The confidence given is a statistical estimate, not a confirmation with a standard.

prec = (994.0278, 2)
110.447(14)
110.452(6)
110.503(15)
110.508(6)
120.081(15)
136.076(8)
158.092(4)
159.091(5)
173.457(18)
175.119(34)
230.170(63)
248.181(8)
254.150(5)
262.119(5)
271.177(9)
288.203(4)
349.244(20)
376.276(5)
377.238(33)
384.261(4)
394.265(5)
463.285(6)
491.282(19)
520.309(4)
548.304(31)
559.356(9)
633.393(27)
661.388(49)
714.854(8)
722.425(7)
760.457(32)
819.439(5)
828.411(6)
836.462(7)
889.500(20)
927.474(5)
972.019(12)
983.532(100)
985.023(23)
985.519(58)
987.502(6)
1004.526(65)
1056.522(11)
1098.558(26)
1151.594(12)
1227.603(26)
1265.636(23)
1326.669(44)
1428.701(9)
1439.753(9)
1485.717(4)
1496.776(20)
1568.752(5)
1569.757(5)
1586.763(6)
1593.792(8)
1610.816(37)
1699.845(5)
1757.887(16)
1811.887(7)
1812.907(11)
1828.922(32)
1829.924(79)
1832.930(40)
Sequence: [+229.1629]-FNGIVEDFNYGTLLR (prob. 0.99)
PTMs: a TMT 6/10/11-plex tag on the N-terminus | Formula: C89[13C]4H140N21[15N]O26 | Monoisotopic mass: 1986.0414 Da | Explained intensity: 74% | Cleavages seen: 14 of 14 | From protein: Protein PBDC1 (PBDC1, Q9BVG4) | Location: 108-122 | Species: Homo sapiens | Measured neutral mass: 1986.041 Da | Order taken from the database: none
Fragment ions:
120.081 → imm F
136.076 → imm Y
158.092 → y1-NH3
175.119 → y1
230.170 → whole tag
262.119 → int. FN
271.177 → y2-NH3
288.203 → y2
349.244 → a1
377.238 → b1
384.261 → y3-NH3
463.285 → a2
491.282 → b2
520.309 → a3
548.304 → b3
559.356 → y5
633.393 → a4
661.388 → b4
722.425 → y6
760.457 → b5
819.439 → y7-NH3
836.462 → y7
889.500 → b6
983.532 → y8
985.023 → p-H2O 2+
985.519 → p-NH3 2+
987.502 → b7-NH3
1004.526 → b7
1098.558 → y9
1151.594 → b8
1227.603 → y10
1265.636 → b9
1326.669 → y11
1428.701 → b10
1439.753 → y12
1485.717 → b11
1496.776 → y13
1568.752 → b12-H2O
1569.757 → b12-H2O iso1
1586.763 → b12
1593.792 → y14-NH3
1610.816 → y14
1699.845 → b13

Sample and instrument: The sample derives from Homo sapiens. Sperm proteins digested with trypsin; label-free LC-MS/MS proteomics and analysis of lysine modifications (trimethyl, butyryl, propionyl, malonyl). The sample: material: sperm from semen; clinical group: normal. Proteins were digested with trypsin. Instrument and fragmentation method: Orbitrap Fusion, HCD.